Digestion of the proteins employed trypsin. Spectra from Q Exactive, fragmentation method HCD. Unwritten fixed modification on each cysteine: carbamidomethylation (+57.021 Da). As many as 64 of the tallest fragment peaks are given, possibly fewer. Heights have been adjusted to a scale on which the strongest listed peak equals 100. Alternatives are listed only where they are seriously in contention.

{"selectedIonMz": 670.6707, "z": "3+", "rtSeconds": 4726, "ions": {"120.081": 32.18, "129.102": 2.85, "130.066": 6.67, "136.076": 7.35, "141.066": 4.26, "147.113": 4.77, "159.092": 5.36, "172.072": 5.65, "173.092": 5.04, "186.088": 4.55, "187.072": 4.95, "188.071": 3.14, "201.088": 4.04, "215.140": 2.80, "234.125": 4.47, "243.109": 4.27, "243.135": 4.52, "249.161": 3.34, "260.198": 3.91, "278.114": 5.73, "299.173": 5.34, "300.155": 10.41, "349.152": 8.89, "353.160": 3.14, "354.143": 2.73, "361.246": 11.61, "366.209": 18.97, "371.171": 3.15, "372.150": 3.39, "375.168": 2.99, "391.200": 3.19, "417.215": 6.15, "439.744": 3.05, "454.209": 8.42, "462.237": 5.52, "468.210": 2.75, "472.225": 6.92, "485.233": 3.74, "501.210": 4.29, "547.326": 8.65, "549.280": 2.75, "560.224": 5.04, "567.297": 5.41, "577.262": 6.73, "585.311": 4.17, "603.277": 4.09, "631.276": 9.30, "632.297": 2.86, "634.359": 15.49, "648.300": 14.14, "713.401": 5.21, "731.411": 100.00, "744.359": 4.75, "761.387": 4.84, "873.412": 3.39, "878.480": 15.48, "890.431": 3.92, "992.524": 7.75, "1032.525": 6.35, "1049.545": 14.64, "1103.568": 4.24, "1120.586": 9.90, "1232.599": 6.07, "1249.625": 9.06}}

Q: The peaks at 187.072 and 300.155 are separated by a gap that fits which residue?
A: They sit 113.083 apart, and that matches leucine or isoleucine (L/I) (residue mass 113.084).

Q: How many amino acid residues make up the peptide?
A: It contains 18 residues.

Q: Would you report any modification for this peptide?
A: None to report.

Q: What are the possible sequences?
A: ADLYNAIEAGNFPSWTLK
Match probability: 0.99

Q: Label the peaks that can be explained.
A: {"120.081": "F immonium", "129.102": "y1-H2O", "136.076": "Y immonium", "147.113": "y1", "159.092": "W immonium", "172.072": "internal-GN", "173.092": "internal-EA-CO", "186.088": "internal-NA", "187.072": "b2", "201.088": "internal-EA", "215.140": "internal-TL", "243.109": "internal-AGN", "243.135": "internal-IE", "260.198": "y2", "278.114": "internal-YN", "299.173": "internal-NAI", "300.155": "b3", "349.152": "internal-YNA", "353.160": "internal-PSW-H2O", "361.246": "y3", "366.209": "y6++", "371.171": "internal-PSW", "372.150": "internal-EAGN", "375.168": "internal-SWT", "391.200": "internal-LYN", "439.744": "y7++", "462.237": "internal-LYNA", "547.326": "y4", "577.262": "b5", "631.276": "b6-NH3", "634.359": "y5", "648.300": "b6", "713.401": "y6-H2O", "731.411": "y6", "744.359": "b7-NH3", "761.387": "b7", "878.480": "y7", "890.431": "b8", "992.524": "y8", "1032.525": "y9-NH3", "1049.545": "y9", "1120.586": "y10", "1232.599": "y11-NH3", "1249.625": "y11"}